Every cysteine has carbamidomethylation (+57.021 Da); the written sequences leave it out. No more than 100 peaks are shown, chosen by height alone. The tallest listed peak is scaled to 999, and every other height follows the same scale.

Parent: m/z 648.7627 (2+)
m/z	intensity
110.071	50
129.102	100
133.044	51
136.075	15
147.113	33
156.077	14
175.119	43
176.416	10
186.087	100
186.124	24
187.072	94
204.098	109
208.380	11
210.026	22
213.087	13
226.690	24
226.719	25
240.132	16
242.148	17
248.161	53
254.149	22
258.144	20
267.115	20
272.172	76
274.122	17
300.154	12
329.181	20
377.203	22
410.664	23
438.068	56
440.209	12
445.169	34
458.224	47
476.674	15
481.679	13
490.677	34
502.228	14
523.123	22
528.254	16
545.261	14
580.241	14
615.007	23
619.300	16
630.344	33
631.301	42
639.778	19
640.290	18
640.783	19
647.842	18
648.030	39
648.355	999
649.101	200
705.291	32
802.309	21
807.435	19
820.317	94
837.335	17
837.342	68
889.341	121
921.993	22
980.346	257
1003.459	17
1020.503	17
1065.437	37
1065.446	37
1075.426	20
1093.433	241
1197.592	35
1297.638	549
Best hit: KEAESCDCLQG
Estimated confidence: 99%
Molecular formula: C49H81N15O22S2 | Calculated monoisotopic mass: 1295.5122 Da | Share of listed intensity explained: 29% | Bond coverage: 8 of 10 | Cleavage: one end was not made by the enzyme
Fragment annotation:
133.04  C(cam) immonium
186.09  y2-18
187.07  y2-17
204.10  y2
240.13  b2-18
258.14  b2
300.15  y3-17
329.18  b3
410.66  b7(2+)
440.21  b4-18
458.22  b4
481.68  b8-18(2+)
490.68  b8(2+)
545.26  b5
705.29  b6
802.31  b7-18
820.32  b7
980.35  b8
1065.44  a9
1075.43  b9-18
1093.43  b9

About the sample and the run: Material from Homo sapiens was analysed. Protease: trypsin. Mass spectrometer: Orbitrap Exploris 480. These are deconvoluted peaks, so an ion of higher charge, the precursor included, can appear at its 1+ m/z.